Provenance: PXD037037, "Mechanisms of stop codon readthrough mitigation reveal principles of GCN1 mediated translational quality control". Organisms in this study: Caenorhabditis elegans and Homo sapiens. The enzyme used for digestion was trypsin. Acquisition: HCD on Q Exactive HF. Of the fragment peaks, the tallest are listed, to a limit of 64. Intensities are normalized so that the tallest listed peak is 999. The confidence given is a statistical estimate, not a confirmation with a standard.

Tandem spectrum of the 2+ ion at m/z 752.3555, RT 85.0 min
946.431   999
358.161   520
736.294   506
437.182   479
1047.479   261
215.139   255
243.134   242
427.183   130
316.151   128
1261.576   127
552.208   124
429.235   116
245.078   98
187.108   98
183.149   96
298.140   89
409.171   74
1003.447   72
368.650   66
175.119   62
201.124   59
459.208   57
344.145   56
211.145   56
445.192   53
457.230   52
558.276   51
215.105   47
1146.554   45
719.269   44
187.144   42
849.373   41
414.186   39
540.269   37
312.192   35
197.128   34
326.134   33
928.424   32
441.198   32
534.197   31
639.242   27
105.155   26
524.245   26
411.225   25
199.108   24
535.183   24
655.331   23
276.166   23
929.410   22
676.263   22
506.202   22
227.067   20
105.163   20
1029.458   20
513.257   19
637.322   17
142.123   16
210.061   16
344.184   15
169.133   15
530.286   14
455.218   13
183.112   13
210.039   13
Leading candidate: unknown
Observed mass: 1502.696 Da